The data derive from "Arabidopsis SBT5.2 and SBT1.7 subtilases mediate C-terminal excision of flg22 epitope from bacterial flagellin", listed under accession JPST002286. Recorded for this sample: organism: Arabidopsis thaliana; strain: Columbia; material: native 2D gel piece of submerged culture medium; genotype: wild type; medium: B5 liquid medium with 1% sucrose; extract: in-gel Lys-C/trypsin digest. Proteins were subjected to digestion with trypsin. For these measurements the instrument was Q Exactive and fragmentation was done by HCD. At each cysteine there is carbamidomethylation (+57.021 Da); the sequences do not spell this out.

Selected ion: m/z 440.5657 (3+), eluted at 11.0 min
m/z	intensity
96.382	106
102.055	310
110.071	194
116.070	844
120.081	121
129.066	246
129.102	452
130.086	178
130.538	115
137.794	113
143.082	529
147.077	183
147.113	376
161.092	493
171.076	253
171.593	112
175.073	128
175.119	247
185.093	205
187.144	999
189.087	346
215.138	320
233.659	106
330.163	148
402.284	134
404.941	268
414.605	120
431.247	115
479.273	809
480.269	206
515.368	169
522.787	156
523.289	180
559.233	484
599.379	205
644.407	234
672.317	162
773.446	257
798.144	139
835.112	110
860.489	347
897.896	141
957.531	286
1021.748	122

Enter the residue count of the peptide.
The peptide is 12 residues long.

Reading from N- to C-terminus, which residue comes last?
That is arginine (R).

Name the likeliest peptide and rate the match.
STSSPSEEIVKR (very high, 99%)

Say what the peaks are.
102.055 immonium E, 161.092 a2, 171.076 b2-H2O, 175.119 y1, 189.087 b2, 402.284 y3, 479.273 y8(2+), 515.368 y4, 522.787 y9(2+), 523.289 y9(2+) M+1, 644.407 y5, 773.446 y6, 860.489 y7, 957.531 y8